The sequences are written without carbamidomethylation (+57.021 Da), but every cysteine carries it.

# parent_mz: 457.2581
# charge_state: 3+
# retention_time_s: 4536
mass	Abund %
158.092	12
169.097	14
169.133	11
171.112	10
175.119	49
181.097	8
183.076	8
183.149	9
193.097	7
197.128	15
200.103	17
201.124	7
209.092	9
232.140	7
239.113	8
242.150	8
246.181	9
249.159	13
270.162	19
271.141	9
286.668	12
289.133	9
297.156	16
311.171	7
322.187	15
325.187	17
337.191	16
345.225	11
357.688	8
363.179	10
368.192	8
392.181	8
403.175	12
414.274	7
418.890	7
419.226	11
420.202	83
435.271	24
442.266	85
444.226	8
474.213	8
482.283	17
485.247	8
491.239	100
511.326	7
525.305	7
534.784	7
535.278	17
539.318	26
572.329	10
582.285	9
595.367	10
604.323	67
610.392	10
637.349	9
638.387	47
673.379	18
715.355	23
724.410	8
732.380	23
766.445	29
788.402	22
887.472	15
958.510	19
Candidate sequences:
1) KAEIPVQLAGGMR (prob. 0.99)
PTMs: none | Mass error: -1.7 ppm | Intensity explained: 60% | Bonds covered: 8 of 12 | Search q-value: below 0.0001 | Protein: 1-(5-phosphoribosyl)-5-[(5-phosphoribosylamino)methylideneamino] imidazole-4-carboxamide isomerase 2 (hisA2, Q5LR59) | Organism: Ruegeria pomeroyi | Observed mass: 1368.752 Da
Identified fragments:
y1	175.119
y3	363.179
y4	420.202
y5	491.239
y6	604.323
y7	732.380
b4	442.266
b5	539.318
b5 2+	270.162
b6	638.387
b7	766.445
y1-NH3	158.092
y2-NH3	289.133
y4-NH3	403.175
y5-NH3	474.213
y7-NH3	715.355
b3-H2O	311.171
a4	414.274
a5	511.326
a6	610.392
int. PV-CO	169.133
int. PV	197.128
int. QL	242.150
int. PVQ	325.187

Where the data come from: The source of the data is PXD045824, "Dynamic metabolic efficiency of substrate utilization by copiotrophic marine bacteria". Species in the dataset: Alteromonas macleodii and Ruegeria pomeroyi DSS-3. Sample details: strain: DSS-3; material: cells; medium: acetate. For digestion, trypsin was used. The mass spectrometer used for acquisition was Orbitrap Fusion.